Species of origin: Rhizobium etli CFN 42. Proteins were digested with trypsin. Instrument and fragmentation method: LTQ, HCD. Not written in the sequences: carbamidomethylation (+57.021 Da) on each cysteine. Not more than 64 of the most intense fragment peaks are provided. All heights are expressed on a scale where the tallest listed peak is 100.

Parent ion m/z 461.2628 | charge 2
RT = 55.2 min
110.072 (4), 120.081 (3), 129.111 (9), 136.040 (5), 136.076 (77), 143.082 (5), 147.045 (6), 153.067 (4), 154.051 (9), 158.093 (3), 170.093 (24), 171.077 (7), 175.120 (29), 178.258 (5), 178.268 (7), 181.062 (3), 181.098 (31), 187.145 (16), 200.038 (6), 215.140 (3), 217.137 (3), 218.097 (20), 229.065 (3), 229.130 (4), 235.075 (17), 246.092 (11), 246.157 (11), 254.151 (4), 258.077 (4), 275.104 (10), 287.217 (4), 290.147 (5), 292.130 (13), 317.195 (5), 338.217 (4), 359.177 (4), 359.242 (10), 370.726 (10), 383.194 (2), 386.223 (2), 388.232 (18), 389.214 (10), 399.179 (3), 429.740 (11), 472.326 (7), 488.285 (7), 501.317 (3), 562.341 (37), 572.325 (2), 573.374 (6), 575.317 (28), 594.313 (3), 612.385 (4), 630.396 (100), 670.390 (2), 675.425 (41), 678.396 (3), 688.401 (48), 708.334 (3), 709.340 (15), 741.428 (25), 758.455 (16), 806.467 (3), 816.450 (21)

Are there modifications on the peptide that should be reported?
None to report.

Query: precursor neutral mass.
920.511 Da, which is the difference m/z − 1.00728 multiplied by 2.

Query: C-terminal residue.
That is arginine (R).

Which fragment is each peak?
136.076: Y immonium, 158.093: y1-17, 175.120: y1, 229.130: y2-17, 246.157: y2, 275.104: b2-17, 292.130: b2, 359.242: y3, 370.726: y7-18^2+, 472.326: y4, 573.374: y5, 612.385: y6-18, 630.396: y6, 741.428: y7-17, 758.455: y7

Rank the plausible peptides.
#1 YQGTLIAR	99%

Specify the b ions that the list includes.
b2.

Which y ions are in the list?
y1, y2, y3, y4, y5, y6 and y7.

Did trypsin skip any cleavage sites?
No missed sites.

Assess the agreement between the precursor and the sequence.
Calculation gives m/z 461.2613, hence an error of +3.3 ppm.